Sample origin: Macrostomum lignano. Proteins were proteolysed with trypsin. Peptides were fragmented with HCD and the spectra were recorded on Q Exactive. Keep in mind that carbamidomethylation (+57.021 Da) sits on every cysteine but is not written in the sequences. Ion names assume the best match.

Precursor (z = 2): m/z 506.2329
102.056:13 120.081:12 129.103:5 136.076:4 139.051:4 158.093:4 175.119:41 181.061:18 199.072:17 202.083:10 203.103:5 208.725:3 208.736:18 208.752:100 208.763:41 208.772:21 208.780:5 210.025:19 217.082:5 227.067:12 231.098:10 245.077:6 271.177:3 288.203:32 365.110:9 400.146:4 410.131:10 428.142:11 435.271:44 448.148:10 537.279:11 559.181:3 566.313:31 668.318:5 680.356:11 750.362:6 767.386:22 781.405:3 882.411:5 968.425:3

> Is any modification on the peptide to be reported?
None to report.

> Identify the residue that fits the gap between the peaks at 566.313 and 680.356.
The residue matching the gap of 114.043 is asparagine (N), residue mass 114.043.

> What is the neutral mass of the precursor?
1010.451 Da, i.e. (m/z − 1.00728) × 2.

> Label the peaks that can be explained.
y1 +R at 175.119; y2 +L at 288.203; y3 +F at 435.271; y4 +M at 566.313; y5 +N at 680.356; y6 +S at 767.386; y7 +D at 882.411; b2 +ED at 245.077; y1-NH3 at 158.093; y2-NH3 at 271.177; y6-NH3 at 750.362; b2-H2O at 227.067; b4-H2O at 428.142; b5-H2O at 559.181; a1 at 102.056; a2 at 217.082; internal-SN at 202.083; internal-DSNM at 448.148; imm(F) at 120.081

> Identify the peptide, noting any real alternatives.
EDSNMFLR
Posterior probability: 0.99
Other contenders: -

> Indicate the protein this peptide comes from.
WSC domain-containing protein (BOX15_Mlig011934g1, A0A267DYE1), residues 64 to 71 (not unique: other genes encoding it, 1).

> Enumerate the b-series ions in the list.
b2.

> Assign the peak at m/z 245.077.
The signal at m/z 245.077 corresponds to b2, namely the first 2 residues (ED), charge 1+.

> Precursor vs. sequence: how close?
Expected m/z 506.2318; deviation +2.1 ppm.